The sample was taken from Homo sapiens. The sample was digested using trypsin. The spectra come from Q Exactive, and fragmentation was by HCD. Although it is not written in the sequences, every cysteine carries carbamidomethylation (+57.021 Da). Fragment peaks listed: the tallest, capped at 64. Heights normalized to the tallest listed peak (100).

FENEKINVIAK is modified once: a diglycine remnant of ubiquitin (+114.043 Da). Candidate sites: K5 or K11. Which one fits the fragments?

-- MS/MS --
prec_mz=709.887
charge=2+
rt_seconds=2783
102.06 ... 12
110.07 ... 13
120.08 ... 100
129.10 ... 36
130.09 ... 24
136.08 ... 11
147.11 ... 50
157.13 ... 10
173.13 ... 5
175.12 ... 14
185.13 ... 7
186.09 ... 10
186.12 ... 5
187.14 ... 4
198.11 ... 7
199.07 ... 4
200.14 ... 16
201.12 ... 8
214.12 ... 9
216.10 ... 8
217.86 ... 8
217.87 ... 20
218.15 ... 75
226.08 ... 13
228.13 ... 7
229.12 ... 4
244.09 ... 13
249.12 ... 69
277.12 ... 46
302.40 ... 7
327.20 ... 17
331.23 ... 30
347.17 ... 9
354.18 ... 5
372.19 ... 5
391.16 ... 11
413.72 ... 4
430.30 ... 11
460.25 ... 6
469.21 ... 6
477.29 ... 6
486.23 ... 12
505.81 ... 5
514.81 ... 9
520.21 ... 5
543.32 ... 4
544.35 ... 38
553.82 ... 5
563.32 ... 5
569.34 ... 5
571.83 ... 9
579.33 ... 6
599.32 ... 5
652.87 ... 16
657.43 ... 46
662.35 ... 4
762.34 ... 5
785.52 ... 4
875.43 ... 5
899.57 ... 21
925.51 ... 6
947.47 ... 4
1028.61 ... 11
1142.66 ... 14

ion(s): y1 at 147.11, y2 at 218.15 and y6 at 657.43 | fits: K5 | does not fit: K11. The modification is on K5: FENEK[+114.0429]INVIAK.

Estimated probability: 99%
Peak identities: 102.06 Imm-E; 120.08 Imm-F; 129.10 y1-H2O; 130.09 y1-NH3; 147.11 y1; 157.13 int(IA-CO); 185.13 int(IA); 186.12 int(NV-CO); 200.14 y2-H2O; 201.12 y2-NH3; 214.12 int(NV); 216.10 int(EN-CO); 218.15 y2; 226.08 int(EN-H2O); 228.13 int(IN); 244.09 int(EN); 249.12 a2; 277.12 b2; 327.20 int(INV); 331.23 y3; 354.18 int(EK[+114.0429]-H2O); 372.19 int(EK[+114.0429]); 391.16 b3; 430.30 y4; 486.23 b7-H2O(2+); 505.81 y8-H2O(2+); 514.81 y8(2+); 520.21 b4; 544.35 y5; 563.32 y9-NH3(2+); 569.34 int(K[+114.0429]INV); 571.83 y9(2+); 599.32 int(NEK[+114.0429]I); 657.43 y6; 762.34 b5; 875.43 b6; 899.57 y7; 1028.61 y8; 1142.66 y9